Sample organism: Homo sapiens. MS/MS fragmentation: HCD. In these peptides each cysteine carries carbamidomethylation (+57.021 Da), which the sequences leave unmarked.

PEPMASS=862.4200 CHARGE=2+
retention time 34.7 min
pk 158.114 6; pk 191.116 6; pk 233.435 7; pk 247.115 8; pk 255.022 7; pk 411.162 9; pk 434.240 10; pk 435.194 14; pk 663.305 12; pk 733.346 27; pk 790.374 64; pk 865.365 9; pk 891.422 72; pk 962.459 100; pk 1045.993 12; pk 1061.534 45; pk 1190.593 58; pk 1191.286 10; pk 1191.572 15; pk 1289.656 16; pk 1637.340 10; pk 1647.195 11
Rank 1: SSIM(ox)VEVATGPSDSATR (90%)
Molecular formula: C69H118N20O29S; Monoisotopic mass: 1722.8094 Da; Precursor error: +9.3 ppm; Explained intensity: 70%; Cleavages seen: 7 of 16; Species: Homo sapiens; Precursor neutral mass: 1722.825 Da; Order not fixed by the main ion series: S1-M4, V5-E6, P11-D13, S14-R17
What each peak is:
- int(M(ox)V), 247.115
- y4, 434.240
- b4, 435.194
- b6, 663.305
- y7, 733.346
- y8, 790.374
- y9, 891.422
- y10, 962.459
- y11, 1061.534
- y13, 1289.656